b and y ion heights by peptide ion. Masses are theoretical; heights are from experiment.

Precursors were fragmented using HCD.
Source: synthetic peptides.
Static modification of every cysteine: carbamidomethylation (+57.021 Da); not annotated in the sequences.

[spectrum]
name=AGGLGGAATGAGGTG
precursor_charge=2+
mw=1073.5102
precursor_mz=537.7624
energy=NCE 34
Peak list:
129.066/30 (b2)
177.087/92 (y2)
186.087/100 (b3)
234.108/12 (y3)
291.130/5 (y4)
299.171/29 (b4)
356.193/13 (b5)
362.167/5 (y5)
413.214/18 (b6)
419.188/12 (y6)
484.251/23 (b7)
520.236/23 (y7)
591.273/9 (y8)
656.336/12 (b9)
713.358/26 (b10)
719.332/4 (y10)
784.395/6 (b11)
841.416/5 (b12)
898.438/11 (b13)

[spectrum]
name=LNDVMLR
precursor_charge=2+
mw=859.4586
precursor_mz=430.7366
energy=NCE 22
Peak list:
175.119/13 (y1)
228.134/31 (b2)
288.203/10 (y2)
343.161/17 (b3)
374.195/5 (y6++)
419.243/57 (y3)
518.312/28 (y4)
633.339/100 (y5)
747.382/71 (y6)

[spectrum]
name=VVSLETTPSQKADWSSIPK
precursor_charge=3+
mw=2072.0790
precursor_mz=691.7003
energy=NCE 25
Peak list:
147.113/1 (y1)
199.144/59 (b2)
244.166/33 (y2)
286.176/13 (b3)
357.250/1 (y3)
359.200/1 (y6++)
399.260/2 (b4)
444.282/1 (y4)
516.280/1 (y9++)
528.303/2 (b5)
531.314/2 (y5)
580.309/1 (y10++)
623.825/1 (y11++)
629.350/1 (b6)
672.351/20 (y12++)
678.854/1 (b13++)
717.393/4 (y6)
722.875/8 (y13++)
730.398/1 (b7)
773.399/20 (y14++)
815.410/1 (b15++)
832.420/1 (y7)
837.920/28 (y15++)
894.462/12 (y16++)
903.457/2 (y8)
937.978/100 (y17++)
987.513/6 (y18++)
1031.552/1 (y9)
1343.695/4 (y12)
1444.743/1 (y13)
1545.791/1 (y14)

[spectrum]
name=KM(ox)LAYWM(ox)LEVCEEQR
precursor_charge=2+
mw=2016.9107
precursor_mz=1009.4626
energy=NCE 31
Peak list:
175.119/20 (y1)
276.138/47 (b2)
303.178/45 (y2)
432.220/27 (y3)
460.259/49 (b4)
561.263/14 (y4)
623.322/28 (b5)
721.293/82 (y5)
820.362/88 (y6)
949.404/76 (y7)
1062.488/100 (y8)
1209.524/25 (y9)
1395.603/77 (y10)
1558.667/23 (y11)

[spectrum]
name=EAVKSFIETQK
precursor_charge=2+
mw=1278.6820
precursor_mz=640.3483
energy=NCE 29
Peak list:
147.113/22 (y1)
201.087/48 (b2)
258.145/13 (b5++)
275.171/12 (y2)
300.155/11 (b3)
376.219/29 (y3)
428.250/3 (b4)
452.742/1 (b8++)
490.774/33 (y8++)
505.262/20 (y4)
515.282/8 (b5)
540.308/21 (y9++)
575.827/16 (y10++)
618.346/17 (y5)
662.351/5 (b6)
765.414/26 (y6)
775.435/7 (b7)
852.446/100 (y7)
904.477/10 (b8)
980.541/46 (y8)
1005.525/5 (b9)
1079.609/9 (y9)
1133.584/6 (b10)

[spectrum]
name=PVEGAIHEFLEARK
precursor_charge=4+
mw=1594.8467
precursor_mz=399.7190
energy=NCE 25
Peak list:
147.113/13 (y1)
187.629/48 (y3++)
197.128/32 (b2)
252.150/5 (y4++)
303.214/8 (y2)
308.692/7 (y5++)
326.171/12 (b3)
343.854/38 (y8+++)
352.690/22 (b7++)
374.251/60 (y3)
381.549/8 (y9+++)
382.227/12 (y6++)
383.193/7 (b4)
405.228/4 (y10+++)
417.211/66 (b8++)
424.235/14 (y11+++)
446.748/26 (y7++)
454.230/33 (b5)
467.249/11 (y12+++)
483.921/11 (b13+++)
490.745/72 (b9++)
500.272/24 (y13+++)
503.294/77 (y4)
515.277/75 (y8++)
547.287/17 (b10++)
567.314/11 (b6)
571.819/18 (y9++)
607.338/8 (y10++)
611.809/8 (b11++)
616.378/17 (y5)
635.849/100 (y11++)
700.370/50 (y12++)
704.373/2 (b7)
763.446/9 (y6)
833.415/3 (b8)
892.489/8 (y7)
980.484/2 (b9)
1029.548/3 (y8)

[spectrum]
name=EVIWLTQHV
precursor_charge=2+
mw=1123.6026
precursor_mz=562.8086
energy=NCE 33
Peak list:
118.086/3 (y1)
229.118/89 (b2)
255.145/100 (y2)
342.202/14 (b3)
383.204/20 (y3)
392.211/6 (y6++)
484.251/67 (y4)
528.282/6 (b4)
597.336/79 (y5)
783.415/92 (y6)
896.499/35 (y7)

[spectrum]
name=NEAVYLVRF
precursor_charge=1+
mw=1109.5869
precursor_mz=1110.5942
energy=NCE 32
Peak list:
244.093/49 (b2)
315.130/100 (b3)
322.187/11 (y2)
414.198/84 (b4)
421.256/9 (y3)
534.340/8 (y4)
577.262/37 (b5)
690.346/28 (b6)
697.403/8 (y5)
789.414/7 (b7)
796.472/4 (y6)
867.509/62 (y7)
945.515/30 (b8)

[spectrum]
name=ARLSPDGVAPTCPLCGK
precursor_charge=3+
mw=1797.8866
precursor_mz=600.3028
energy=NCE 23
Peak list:
147.113/1 (y1)
204.134/3 (y2)
287.655/1 (y5++)
341.230/1 (b3)
349.185/5 (b7++)
364.165/3 (y3)
367.670/1 (y6++)
398.719/42 (b8++)
418.194/1 (y7++)
428.262/2 (b4)
434.238/23 (b9++)
466.720/100 (y8++)
482.764/2 (b10++)
502.239/38 (y9++)
533.288/2 (b11++)
574.302/16 (y5)
580.284/1 (y11++)
613.303/2 (b12++)
640.341/4 (b6)
697.363/32 (b7)
718.372/1 (b14++)
734.332/10 (y6)
796.431/48 (b8)
798.387/1 (b15++)
835.380/7 (y7)
867.468/56 (b9)
932.433/75 (y8)
1003.470/9 (y9)
1065.569/1 (b11)
1225.599/1 (b12)

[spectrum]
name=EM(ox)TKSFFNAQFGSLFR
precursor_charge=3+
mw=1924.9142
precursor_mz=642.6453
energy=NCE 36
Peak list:
175.119/23 (y1)
277.085/6 (b2)
322.187/10 (y2)
378.133/2 (b3)
435.271/10 (y3)
522.303/16 (y4)
536.742/1 (b9++)
579.325/87 (y5)
726.393/100 (y6)
740.328/1 (b6)
854.452/30 (y7)
887.397/3 (b7)
925.489/13 (y8)
1001.440/1 (b8)
1039.532/6 (y9)
1072.477/3 (b9)

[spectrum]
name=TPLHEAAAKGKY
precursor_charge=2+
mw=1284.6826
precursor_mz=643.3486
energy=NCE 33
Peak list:
182.081/5 (y1)
199.108/29 (b2)
310.176/22 (y2)
312.192/21 (b3)
367.198/41 (y3)
449.251/34 (b4)
487.756/79 (y9++)
488.764/7 (b10++)
495.293/19 (y4)
544.298/33 (y10++)
552.812/100 (b11++)
566.330/18 (y5)
578.293/29 (b5)
592.825/54 (y11++)
637.367/16 (y6)
649.330/19 (b6)
708.404/47 (y7)
720.367/22 (b7)
791.405/31 (b8)
837.446/62 (y8)
919.500/16 (b9)
974.505/65 (y9)
976.521/20 (b10)
1087.589/25 (y10)

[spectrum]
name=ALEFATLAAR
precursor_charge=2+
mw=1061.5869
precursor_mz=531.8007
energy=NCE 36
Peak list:
175.119/28 (y1)
185.128/81 (b2)
246.156/9 (y2)
314.171/17 (b3)
317.193/28 (y3)
430.277/29 (y4)
461.239/1 (b4)
531.325/67 (y5)
602.362/80 (y6)
749.430/100 (y7)
878.473/88 (y8)
991.557/2 (y9)

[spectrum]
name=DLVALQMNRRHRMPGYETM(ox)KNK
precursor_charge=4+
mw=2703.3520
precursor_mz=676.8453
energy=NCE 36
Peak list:
147.113/49 (y1)
229.118/100 (b2)
261.156/62 (y2)
328.187/23 (b3)
389.251/6 (y3)
399.224/9 (b4)
497.609/4 (b12+++)
536.286/2 (y4)
592.647/3 (b15+++)
599.330/7 (b10++)
637.334/2 (y5)
645.325/7 (y15+++)
647.002/2 (b16+++)
690.016/12 (b17+++)
723.698/22 (b18+++)
731.691/3 (y17+++)
772.710/15 (b19+++)
793.065/12 (y19+++)
811.430/3 (b13++)
815.408/18 (b20+++)
826.088/9 (y20+++)
832.411/34 (y13++)

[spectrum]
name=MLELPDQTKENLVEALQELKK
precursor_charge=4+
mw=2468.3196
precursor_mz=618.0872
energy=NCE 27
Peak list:
147.113/4 (y1)
245.132/34 (b2)
275.208/3 (y2)
374.174/18 (b3)
388.292/1 (y3)
415.261/1 (y7++)
479.782/4 (y8++)
517.334/1 (y4)
529.316/2 (y9++)
629.346/2 (y16+++)
645.393/5 (y5)
650.316/1 (b11++)
661.697/100 (y17+++)
699.391/39 (y18+++)
706.858/3 (b12++)
707.401/3 (y12++)
742.406/85 (y19+++)
758.477/4 (y6)
771.448/2 (y13++)
775.079/1 (b20+++)
780.100/43 (y20+++)
821.972/3 (y14++)
829.514/6 (y7)
886.002/2 (y15++)
943.515/3 (y16++)
958.557/16 (y8)
992.042/34 (y17++)
1048.583/2 (y18++)
1057.625/4 (y9)